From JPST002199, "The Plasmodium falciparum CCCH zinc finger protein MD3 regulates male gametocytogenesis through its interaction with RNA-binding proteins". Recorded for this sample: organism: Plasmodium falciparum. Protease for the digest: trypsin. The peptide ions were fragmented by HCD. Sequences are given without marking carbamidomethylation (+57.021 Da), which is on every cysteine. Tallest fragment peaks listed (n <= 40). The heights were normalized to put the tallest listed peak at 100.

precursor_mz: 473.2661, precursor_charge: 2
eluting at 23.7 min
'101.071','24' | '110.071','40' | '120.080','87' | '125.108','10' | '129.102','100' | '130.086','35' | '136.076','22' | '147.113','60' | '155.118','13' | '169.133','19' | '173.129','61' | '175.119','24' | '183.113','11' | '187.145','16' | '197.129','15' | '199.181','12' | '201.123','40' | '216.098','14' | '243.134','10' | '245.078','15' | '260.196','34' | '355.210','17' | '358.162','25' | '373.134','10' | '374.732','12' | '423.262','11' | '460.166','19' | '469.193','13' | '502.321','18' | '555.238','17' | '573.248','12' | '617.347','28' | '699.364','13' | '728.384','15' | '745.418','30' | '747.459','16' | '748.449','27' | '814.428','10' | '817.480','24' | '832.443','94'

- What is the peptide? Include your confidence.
  LSQDELIK (0.99)

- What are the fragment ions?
  imm. Q (101.071), y1-H2O (129.102), y1-NH3 (130.086), y1 (147.113), a2 (173.129), b2-H2O (183.113), b2 (201.123), int(SQ) (216.098), int(EL) (243.134), int(DE) (245.078), y2 (260.196), int(DEL) (358.162), int(QDE) (373.134), int(SQDE) (460.166), y4 (502.321), b5-H2O (555.238), b5 (573.248), y5 (617.347), y6-NH3 (728.384), y7-H2O (814.428), y7 (832.443)